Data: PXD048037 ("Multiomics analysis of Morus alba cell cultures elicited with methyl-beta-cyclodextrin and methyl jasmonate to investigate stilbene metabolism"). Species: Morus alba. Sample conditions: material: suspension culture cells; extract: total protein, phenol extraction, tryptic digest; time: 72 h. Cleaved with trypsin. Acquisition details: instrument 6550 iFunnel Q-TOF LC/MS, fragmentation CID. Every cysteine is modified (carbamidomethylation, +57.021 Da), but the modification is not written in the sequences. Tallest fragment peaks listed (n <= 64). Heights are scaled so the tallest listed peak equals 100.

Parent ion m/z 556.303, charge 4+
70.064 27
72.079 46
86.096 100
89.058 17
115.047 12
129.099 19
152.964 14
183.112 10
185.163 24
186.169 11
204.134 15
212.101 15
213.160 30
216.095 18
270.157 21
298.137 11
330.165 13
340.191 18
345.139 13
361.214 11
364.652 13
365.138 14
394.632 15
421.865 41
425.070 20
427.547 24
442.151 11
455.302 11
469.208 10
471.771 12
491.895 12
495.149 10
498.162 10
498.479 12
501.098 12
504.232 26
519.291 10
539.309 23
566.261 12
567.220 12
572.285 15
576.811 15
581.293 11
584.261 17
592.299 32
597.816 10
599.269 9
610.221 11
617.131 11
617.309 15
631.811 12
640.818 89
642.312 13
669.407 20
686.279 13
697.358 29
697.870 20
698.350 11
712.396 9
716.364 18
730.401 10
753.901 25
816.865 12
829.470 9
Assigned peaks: y5 539.309; y5++ 270.157; y11++ 592.299; y12++ 640.818; y12+++ 427.547; y13++ 697.358; y14++ 753.901; b2 213.160; b6 617.309; b8 829.470; y7-H2O++ 361.214; y12-H2O++ 631.811; a2 185.163; int PN 212.101; int ENT 345.139; imm. P 70.064; imm. V 72.079; imm. L/I 86.096
Best hit: LVSTSEVILPNSENTVGGHLR (highly likely, 90%)
Formula: C95H160N28O33; Cleavages seen: 7 of 20; Neutral mass: 2221.183 Da